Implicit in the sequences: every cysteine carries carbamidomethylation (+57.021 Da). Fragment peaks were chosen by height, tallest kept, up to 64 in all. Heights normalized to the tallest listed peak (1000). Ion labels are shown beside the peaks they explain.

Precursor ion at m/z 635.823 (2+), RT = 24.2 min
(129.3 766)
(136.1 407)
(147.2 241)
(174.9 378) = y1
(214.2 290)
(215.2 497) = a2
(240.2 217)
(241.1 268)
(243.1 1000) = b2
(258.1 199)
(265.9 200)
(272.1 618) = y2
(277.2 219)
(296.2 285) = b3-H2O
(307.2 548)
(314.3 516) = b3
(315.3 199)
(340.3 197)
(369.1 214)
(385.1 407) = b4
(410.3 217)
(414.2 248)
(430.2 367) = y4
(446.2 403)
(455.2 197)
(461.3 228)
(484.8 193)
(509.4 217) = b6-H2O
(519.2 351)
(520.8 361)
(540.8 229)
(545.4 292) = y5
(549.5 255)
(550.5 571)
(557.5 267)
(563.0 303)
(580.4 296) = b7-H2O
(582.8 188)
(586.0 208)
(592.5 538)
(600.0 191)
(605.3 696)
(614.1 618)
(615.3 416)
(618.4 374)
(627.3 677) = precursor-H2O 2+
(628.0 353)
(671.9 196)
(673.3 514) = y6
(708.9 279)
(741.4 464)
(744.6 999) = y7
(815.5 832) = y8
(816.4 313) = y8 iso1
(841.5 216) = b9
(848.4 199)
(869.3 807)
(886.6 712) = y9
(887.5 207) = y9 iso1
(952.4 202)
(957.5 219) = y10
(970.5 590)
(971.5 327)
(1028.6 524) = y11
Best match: IEAAAAAQDGTPR (99%)
Mods: none
Intensity explained: 41%
Bond coverage: 10 of 12
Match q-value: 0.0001
Observed mass: 1269.631 Da

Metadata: Sample organism: Methylorubrum extorquens PA1. Sample conditions: strain: PA1; material: bacterial cells. Enzyme: trypsin. Instrument and fragmentation method: Orbitrap Fusion, HCD. Expect fragment mass errors of up to 0.5 m/z.